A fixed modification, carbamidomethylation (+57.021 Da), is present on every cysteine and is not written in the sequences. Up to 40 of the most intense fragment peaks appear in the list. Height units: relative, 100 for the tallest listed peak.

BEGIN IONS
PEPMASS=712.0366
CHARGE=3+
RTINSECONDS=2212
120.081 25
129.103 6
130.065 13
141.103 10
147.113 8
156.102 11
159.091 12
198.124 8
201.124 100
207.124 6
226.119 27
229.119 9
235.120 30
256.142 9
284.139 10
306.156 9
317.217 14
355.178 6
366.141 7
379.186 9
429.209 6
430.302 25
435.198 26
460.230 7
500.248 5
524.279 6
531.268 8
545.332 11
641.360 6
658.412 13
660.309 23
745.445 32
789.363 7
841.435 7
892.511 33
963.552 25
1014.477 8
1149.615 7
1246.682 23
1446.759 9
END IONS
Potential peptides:
#1 DIPQPHAEPWAFSLDLGLK	0.99
PTMs: none; Calculated monoisotopic mass: 2133.0895 Da; Precursor mass error: -0.7 ppm; Bond coverage: 11 of 18; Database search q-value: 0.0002; Precursor neutral mass: 2133.088 Da
What each peak is: y1 147.113; y3 317.217; y4 430.302; y5 545.332; y6 658.412; y7 745.445; y8 892.511; y9 963.552; y11 1246.682; y13 1446.759; b2 229.119; y1-H2O 129.103; a2 201.124; int. PQ-CO 198.124; int. PH-CO 207.124; int. PQ 226.119; int. PH 235.120; int. PW-CO 256.142; int. PW 284.139; int. PHA 306.156; int. PWA 355.178; int. PHAE 435.198; int. PQPH 460.230; int. PQPHA 531.268; int. PQPHAE 660.309; imm F 120.081; imm W 159.091

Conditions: In terms of species, the sample is from Homo sapiens. Recorded for this sample: material: serum; clinical group: HLA-conferred type 1 diabetes risk. The peptides come from proteins digested with trypsin. Acquisition details: instrument Q Exactive HF, fragmentation HCD.